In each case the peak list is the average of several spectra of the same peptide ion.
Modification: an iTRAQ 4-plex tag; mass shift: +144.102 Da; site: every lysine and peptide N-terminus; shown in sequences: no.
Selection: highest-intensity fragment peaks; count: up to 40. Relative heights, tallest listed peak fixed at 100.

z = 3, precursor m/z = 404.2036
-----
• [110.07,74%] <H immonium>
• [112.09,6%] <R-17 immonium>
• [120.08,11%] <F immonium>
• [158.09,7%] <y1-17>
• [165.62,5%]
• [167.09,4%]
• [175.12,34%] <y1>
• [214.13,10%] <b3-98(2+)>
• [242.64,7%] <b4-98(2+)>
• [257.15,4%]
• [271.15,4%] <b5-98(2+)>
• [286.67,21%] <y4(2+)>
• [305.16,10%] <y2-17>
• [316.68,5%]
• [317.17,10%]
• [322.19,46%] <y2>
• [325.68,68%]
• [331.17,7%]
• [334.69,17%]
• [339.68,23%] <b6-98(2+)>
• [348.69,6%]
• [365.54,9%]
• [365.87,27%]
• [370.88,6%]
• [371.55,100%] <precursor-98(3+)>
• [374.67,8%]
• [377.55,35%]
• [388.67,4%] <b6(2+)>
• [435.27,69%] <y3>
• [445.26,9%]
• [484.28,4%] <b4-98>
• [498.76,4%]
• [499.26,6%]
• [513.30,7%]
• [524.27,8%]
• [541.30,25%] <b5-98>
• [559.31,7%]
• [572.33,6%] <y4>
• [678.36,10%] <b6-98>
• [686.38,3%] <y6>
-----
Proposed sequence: RGS(ph)GGHIFR
Match confidence: 99%
PTMs: phosphorylation on S3
Theoretical neutral mass: 1209.5890 Da
Intensity explained: 65%
Order not fixed by the main ion series: R1-S3

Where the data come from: Sample origin: Mus musculus. Peptide fragmentation: HCD.